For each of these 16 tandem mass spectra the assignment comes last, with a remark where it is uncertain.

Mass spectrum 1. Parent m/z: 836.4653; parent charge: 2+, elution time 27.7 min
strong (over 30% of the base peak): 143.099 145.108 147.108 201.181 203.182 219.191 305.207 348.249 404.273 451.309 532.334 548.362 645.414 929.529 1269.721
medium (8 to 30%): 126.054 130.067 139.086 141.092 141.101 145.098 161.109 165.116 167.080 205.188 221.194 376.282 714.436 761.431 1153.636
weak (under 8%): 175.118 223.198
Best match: (itraq8)-VQTQVS(ph)PPK(itraq8)
Conf.: very strong
Mass error: -3.4 ppm
Bonds covered: 6 of 8
Annotated peaks:
intact tag	305.207
a1	376.282
b1	404.273
y1	451.309
b2	532.334
y2	548.362
y3	645.414
y4-H3PO4	714.436
b4	761.431

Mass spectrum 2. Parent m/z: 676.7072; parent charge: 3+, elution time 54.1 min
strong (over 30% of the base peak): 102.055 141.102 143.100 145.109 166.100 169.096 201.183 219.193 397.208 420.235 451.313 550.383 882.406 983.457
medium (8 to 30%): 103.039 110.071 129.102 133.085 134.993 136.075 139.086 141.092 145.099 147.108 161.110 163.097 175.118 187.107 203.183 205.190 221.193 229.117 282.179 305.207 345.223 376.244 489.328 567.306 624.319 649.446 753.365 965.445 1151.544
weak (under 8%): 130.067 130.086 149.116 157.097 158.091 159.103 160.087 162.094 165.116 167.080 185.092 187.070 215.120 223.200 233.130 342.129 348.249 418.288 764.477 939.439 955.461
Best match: (itraq8)-DFGEETPALDVVK(itraq8)
Conf.: very strong
Mass error: -1.9 ppm
Bonds covered: 11 of 12
Annotated peaks:
E immonium	102.055
internal PAL	282.179
intact tag	305.207
b1	420.235
y1	451.313
y2	550.383
b2	567.306
b3	624.319
y3	649.446
b4	753.365
y4	764.477
b5	882.406
a6	955.461
b6-H2O	965.445
b6	983.457
b8	1151.544

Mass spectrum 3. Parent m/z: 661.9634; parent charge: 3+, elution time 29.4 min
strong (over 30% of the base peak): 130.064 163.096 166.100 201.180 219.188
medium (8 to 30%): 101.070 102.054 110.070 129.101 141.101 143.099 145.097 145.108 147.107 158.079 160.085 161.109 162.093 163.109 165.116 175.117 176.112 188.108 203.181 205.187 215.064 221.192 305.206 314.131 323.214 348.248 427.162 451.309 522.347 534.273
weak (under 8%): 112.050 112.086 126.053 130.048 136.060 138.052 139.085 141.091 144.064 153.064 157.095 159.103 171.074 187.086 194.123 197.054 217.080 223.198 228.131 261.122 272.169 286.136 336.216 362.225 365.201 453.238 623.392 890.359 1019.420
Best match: (itraq8)-GGDWS(ph)DDEDTAK(itraq8)
Conf.: strong
Mass error: -1.8 ppm
Bonds covered: 4 of 11
Annotated peaks:
E immonium	102.054
y1	451.309
y2	522.347
b3	534.273
y3	623.392
b7-H3PO4	1019.420

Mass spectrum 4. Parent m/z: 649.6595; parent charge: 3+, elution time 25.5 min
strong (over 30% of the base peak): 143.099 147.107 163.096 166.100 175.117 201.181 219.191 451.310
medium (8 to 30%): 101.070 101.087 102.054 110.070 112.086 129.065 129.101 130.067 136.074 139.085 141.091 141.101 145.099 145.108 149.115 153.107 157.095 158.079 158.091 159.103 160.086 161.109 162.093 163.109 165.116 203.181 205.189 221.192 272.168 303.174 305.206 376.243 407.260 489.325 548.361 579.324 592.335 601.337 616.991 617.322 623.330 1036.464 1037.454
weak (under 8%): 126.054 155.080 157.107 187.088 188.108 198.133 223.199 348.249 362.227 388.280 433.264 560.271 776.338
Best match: (itraq8)-AIVRS(ph)PYSEQEQR
Conf.: strong
Mass error: +0.1 ppm
Bonds covered: 7 of 12
Annotated peaks:
Q immonium	101.070
E immonium	102.054
R-NH3 immonium	112.086
Y immonium	136.074
y1-H2O	157.107
y1-NH3	158.091
y1	175.117
y2	303.174
intact tag	305.206
a1	348.249
b1	376.243
b5-H3PO4^2+	407.260
b2	489.325
y4	560.271
p-H3PO4^3+	616.991
p-H3PO4^3+ isotope	617.322
y6	776.338
y8	1036.464

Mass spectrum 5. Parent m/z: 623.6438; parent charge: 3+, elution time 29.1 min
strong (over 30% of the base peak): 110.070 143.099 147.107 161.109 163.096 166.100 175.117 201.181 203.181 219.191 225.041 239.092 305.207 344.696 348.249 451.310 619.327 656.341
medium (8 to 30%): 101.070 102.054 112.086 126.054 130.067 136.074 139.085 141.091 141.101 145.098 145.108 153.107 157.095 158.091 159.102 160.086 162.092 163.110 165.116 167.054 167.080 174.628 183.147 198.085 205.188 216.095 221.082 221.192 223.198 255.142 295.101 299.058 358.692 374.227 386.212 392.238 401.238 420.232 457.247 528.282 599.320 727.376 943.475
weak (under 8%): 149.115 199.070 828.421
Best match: (itraq8)-SSAS(ph)PLNTAGAAAGGPR
Conf.: strong
Could also be: (itraq8)-SS(ph)ASPLNTAGAAAGGPR (very weak)
The fragments leave the site open.
Mass error: -0.0 ppm
Bonds covered: 9 of 16
Annotated peaks for the first candidate:
R-NH3 immonium	112.086
y1-NH3	158.091
y1	175.117
y2-NH3	255.142
intact tag	305.207
y4	386.212
b1	392.238
y5	457.247
y6	528.282
y7	599.320
b4-H3PO4	619.327
y8	656.341
y9	727.376
y10	828.421

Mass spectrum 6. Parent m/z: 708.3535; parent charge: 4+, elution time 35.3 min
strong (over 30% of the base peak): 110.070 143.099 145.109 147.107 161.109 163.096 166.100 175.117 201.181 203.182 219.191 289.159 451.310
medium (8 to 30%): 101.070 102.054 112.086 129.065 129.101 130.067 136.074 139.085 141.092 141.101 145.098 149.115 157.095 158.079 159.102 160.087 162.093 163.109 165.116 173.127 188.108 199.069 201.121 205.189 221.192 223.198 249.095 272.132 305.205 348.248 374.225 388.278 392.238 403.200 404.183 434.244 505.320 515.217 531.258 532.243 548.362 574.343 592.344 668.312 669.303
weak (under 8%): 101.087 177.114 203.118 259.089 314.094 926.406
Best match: (itraq8)-SISLK(itraq8)EEDT(ph)DVEQHQNNR
Conf.: weak
Could also be: (itraq8)-SIS(ph)LK(itraq8)EEDTDVEQHQNNR (very weak)
The fragments leave the site open.
Annotated peaks for the first candidate:
Q immonium	101.070
E immonium	102.054
H immonium	110.070
R-NH3 immonium	112.086
y1	175.117
y2-NH3	272.132
y2	289.159
b1	392.238
y3	403.200
b2	505.320
y4	531.258
b3-H2O	574.343
b3	592.344
y5	668.312

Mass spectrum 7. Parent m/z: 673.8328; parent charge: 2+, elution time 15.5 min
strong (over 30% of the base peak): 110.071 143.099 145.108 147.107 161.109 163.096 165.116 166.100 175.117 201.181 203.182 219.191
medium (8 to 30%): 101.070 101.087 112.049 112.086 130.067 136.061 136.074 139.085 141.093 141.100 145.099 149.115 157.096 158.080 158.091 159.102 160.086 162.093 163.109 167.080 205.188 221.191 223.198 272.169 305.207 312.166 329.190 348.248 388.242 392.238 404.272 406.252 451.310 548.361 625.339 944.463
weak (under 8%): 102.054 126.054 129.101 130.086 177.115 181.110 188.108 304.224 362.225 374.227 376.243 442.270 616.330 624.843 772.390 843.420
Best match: (itraq8)-TAS(ph)SSSIGPR
Conf.: weak
Could also be: (itraq8)-TASS(ph)SSIGPR (very weak)
The fragments leave the site open.
Annotated peaks for the first candidate:
R-NH3 immonium	112.086
y1-NH3	158.091
y1	175.117
y2	272.169
intact tag	305.207
y3-NH3	312.166
y3	329.190
b1	406.252
y4	442.270
y6	616.330
p-H3PO4^2+	624.843
y8-H3PO4	772.390
y9-H3PO4	843.420

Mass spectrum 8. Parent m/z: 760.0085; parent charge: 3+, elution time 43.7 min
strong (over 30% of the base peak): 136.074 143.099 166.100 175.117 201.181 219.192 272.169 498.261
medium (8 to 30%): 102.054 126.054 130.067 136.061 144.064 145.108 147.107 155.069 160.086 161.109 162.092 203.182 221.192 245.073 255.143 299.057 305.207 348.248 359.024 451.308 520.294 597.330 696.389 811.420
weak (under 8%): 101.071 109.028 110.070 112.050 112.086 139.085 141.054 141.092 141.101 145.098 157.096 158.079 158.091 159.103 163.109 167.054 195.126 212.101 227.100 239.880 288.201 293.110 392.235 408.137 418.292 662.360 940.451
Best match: (itraq8)-SQT(ph)TEDEYEDVVPEPR
Conf.: weak
Could also be: (itraq8)-SQTTEDEY(ph)EDVVPEPR (very weak); (itraq8)-SQTT(ph)EDEYEDVVPEPR (very weak)
The fragments leave the site open.
Annotated peaks for the first candidate:
Q immonium	101.071
E immonium	102.054
R-NH3 immonium	112.086
Y immonium	136.074
y1-NH3	158.091
y1	175.117
y2-NH3	255.143
y2	272.169
intact tag	305.207
internal DEY	408.137
y4	498.261
b2	520.294
y5	597.330
y7	811.420

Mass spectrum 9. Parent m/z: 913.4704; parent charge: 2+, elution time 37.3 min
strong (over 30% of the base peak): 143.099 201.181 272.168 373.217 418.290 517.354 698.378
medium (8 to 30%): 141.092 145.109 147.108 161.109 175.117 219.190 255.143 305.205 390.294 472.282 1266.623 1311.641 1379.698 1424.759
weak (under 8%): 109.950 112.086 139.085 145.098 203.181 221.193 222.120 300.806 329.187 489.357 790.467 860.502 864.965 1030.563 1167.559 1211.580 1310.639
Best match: (itraq8)-LVNSAATS(ph)PEVTPR
Conf.: strong
Could also be: (itraq8)-LVNSAAT(ph)SPEVTPR (very weak)
The fragments leave the site open.
Mass error: -1.5 ppm
Bonds covered: 8 of 13
Annotated peaks for the first candidate:
R-NH3 immonium	112.086
y1	175.117
y2-NH3	255.143
y2	272.168
y3	373.217
a1	390.294
b1	418.290
y4	472.282
b2	517.354
y6	698.378
b6	860.502
b8-H3PO4	1030.563
y12-H3PO4	1211.580
y13-H3PO4	1310.639

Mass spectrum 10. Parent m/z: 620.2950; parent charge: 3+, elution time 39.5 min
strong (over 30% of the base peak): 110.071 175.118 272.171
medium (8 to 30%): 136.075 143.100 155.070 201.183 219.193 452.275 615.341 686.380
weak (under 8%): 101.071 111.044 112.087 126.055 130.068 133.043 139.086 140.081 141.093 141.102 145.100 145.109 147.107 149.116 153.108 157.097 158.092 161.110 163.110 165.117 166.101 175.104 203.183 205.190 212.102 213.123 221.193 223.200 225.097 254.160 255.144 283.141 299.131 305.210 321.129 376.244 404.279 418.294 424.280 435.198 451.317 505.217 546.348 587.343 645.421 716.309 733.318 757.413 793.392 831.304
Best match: (itraq8)-FYAAPNSHS(ph)IDPR
Conf.: weak
Could also be: (itraq8)-FYAAPNS(ph)HSIDPR (weak)
The fragments leave the site open.
Annotated peaks for the first candidate:
H immonium	110.071
R-NH3 immonium	112.087
Y immonium	136.075
y1-NH3	158.092
y1	175.118
internal PN	212.102
internal SH	225.097
y2-H2O	254.160
y2-NH3	255.144
y2	272.171
internal APN	283.141
internal PNS	299.131
intact tag	305.210
a1	424.280
b1	452.275
a2	587.343
b2	615.341
b3	686.380
b4	757.413
y7-H3PO4	793.392

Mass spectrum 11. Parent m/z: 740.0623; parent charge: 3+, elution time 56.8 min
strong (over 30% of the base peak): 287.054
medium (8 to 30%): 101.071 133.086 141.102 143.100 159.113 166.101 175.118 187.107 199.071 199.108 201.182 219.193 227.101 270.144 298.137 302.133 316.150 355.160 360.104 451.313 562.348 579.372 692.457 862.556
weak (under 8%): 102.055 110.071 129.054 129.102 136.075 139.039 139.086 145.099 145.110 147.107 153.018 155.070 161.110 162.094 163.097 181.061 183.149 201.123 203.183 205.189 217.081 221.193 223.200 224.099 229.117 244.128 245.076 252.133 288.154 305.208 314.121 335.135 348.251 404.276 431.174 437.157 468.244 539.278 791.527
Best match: (ac)-SSVDEDLTPEQIAVLQK(itraq8)
Conf.: very strong
Mass error: -1.5 ppm
Bonds covered: 8 of 16
Annotated peaks:
Q immonium	101.071
a1	102.055
b2-H2O	199.071
b2	217.081
a3	288.154
b3-H2O	298.137
internal SVD	302.133
b3	316.150
internal PEQ	355.160
internal DED	360.104
b4	431.174
y1	451.313
internal PEQI	468.244
internal PEQIA	539.278
y2-NH3	562.348
y2	579.372
y3	692.457
y4	791.527
y5	862.556

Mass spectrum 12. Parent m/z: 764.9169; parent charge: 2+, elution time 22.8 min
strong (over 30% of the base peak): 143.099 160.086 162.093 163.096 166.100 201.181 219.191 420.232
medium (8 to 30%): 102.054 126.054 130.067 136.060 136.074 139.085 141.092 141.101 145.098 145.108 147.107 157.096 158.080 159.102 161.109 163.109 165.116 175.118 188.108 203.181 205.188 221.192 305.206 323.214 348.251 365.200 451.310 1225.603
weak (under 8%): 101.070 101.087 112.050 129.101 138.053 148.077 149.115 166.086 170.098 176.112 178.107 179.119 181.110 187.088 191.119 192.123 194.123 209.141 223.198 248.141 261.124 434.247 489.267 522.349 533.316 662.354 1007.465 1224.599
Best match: (itraq8)-DLESEEAK(itraq8)
Conf.: strong
Mass error: -3.2 ppm
Bonds covered: 5 of 7
Annotated peaks:
E immonium	102.054
intact tag	305.206
b1	420.232
y1	451.310
y2	522.349
b2	533.316
b3	662.354
b6	1007.465

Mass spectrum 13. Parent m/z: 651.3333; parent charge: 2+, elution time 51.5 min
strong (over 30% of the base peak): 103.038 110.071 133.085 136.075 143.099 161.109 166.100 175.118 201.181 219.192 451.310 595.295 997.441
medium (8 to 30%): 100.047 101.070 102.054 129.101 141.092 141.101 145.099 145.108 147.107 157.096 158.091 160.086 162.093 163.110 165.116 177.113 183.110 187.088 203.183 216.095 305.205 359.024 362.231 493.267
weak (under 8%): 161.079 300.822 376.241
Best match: (itraq8)-GMVDC(cam)FIR
Conf.: strong
Mass error: -4.2 ppm
Bonds covered: 4 of 7
Annotated peaks:
y1-NH3	158.091
y1	175.118
b1	362.231
b2	493.267
y4	595.295

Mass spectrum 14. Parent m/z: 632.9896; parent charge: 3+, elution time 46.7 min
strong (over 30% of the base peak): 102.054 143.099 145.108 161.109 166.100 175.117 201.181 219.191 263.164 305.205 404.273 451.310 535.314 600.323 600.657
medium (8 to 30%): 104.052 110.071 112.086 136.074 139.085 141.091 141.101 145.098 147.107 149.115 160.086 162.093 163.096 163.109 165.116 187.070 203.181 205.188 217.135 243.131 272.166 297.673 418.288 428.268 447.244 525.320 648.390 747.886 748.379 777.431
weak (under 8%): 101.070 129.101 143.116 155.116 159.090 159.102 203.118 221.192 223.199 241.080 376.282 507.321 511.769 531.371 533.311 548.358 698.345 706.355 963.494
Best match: (itraq8)-VMIEEGLES(ph)PPRR
Conf.: very strong
Mass error: -0.7 ppm
Bonds covered: 8 of 12
Annotated peaks:
E immonium	102.054
M immonium	104.052
R-NH3 immonium	112.086
y1	175.117
y4^2+	263.164
y5-H3PO4^2+	297.673
a1	376.282
b1	404.273
y3	428.268
y8-H3PO4^2+	447.244
a2	507.321
y9-H3PO4^2+	511.769
y4	525.320
b2	535.314
p-H3PO4^3+	600.323
p-H3PO4^3+ isotope	600.657
b3	648.390
y12-H3PO4^2+	698.345
b4	777.431
b6	963.494

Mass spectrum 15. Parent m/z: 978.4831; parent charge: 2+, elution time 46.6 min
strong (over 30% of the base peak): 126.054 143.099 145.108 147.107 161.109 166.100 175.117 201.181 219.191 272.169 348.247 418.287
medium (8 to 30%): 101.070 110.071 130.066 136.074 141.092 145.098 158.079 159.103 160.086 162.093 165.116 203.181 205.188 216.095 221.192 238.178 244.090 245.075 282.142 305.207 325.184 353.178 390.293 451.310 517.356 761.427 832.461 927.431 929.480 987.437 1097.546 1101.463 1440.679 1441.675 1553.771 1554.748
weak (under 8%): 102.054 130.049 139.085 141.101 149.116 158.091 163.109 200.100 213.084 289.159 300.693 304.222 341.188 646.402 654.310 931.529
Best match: (itraq8)-IVEDAVVSSPSES(ph)PR
Conf.: strong
Mass error: -2.0 ppm
Bonds covered: 7 of 14
Annotated peaks:
E immonium	102.054
y1-NH3	158.091
y1	175.117
y2	272.169
intact tag	305.207
y3-H3PO4	341.188
a1	390.293
b2	517.356
b3	646.402
y6-H3PO4	654.310
b4	761.427
b5	832.461
p-H3PO4^2+	929.480
b6	931.529
y11-H3PO4	1097.546
y14-H3PO4	1440.679
y14-H3PO4 isotope	1441.675

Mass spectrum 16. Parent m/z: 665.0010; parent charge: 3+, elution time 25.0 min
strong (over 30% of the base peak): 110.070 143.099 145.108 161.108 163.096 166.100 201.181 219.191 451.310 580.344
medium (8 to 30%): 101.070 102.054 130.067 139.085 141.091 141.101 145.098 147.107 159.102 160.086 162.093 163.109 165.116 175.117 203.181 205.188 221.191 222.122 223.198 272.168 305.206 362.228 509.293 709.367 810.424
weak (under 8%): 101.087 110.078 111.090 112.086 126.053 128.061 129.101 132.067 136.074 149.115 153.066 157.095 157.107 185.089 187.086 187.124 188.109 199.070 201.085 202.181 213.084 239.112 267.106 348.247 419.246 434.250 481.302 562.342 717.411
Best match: (itraq8)-GFAETTS(ph)PTHEK(itraq8)
Conf.: weak
Could also be: (itraq8)-GFAETTSPT(ph)HEK(itraq8) (very weak); (itraq8)-GFAETT(ph)SPTHEK(itraq8) (very weak)
The fragments leave the site open.
Annotated peaks for the first candidate:
E immonium	102.054
H immonium	110.070
intact tag	305.206
b1	362.228
y1	451.310
a2	481.302
b2	509.293
y2-H2O	562.342
b3	580.344
b4	709.367
y3	717.411
b5	810.424

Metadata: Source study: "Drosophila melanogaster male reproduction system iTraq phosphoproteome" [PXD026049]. Sample from Drosophila melanogaster. The study asks how Wolbachia (wMel) infection changes the phosphoproteome of the male reproductive system of Drosophila melanogaster, in relation to spermatogenesis. Male reproductive systems from Wolbachia-infected flies and uninfected (Wolbachia-free) flies were compared in three biological replicates each using iTRAQ labelling and phosphopeptide enrichment. Sample conditions: material: male reproductive system (testis, accessory gland, ejaculatory duct, ejaculatory bulb); extract: TiO2 phosphopeptide enrichment; mixed conditions: Wolbachia wMel-infected and uninfected males, 3 replicates each. Digested with trypsin. Fragmentation was carried out by HCD, with Q Exactive HF as the instrument.